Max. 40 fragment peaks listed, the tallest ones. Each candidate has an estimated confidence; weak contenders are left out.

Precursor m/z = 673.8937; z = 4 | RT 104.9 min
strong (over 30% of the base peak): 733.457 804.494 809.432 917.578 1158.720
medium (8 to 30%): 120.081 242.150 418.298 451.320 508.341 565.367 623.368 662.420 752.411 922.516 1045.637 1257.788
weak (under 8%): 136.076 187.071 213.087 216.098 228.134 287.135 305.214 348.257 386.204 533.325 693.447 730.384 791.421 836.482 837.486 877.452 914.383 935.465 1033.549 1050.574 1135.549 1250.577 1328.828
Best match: (+304.21)-IFPAALQLVASGAVQLGEDGK(+304.21) (firm)
Modified residues: a TMTpro tag on the N-terminus and a TMTpro tag on K21
Molecular formula: C110[13C]14H204N26[15N]4O35
Monoisotopic mass: 2691.5456 Da
Precursor error: +0.0 ppm
Matched intensity: 87%
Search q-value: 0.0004
Protein's organism: Rattus norvegicus
Observed mass: 2691.546 Da
Order not fixed by the main ion series: S11-V14
Annotated peaks:
120.081: imm F
187.071: int GE
216.098: int ASG
228.134: int VQ
242.150: int LQ
287.135: int ASGA
305.214: intact tag
418.298: b1
451.320: y1
508.341: y2
565.367: b2
623.368: y3
662.420: b3
733.457: b4
752.411: y4
791.421: y5-H2O
804.494: b5
809.432: y5
917.578: b6
922.516: y6
1033.549: y7-NH3
1045.637: b7
1050.574: y7
1158.720: b8
1257.788: b9
1328.828: b10

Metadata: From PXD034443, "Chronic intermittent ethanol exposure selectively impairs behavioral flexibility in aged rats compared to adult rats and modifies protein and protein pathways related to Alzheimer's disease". The sample analysed here came from Rattus norvegicus. The sample was digested using trypsin. Acquisition was done on Q Exactive HF.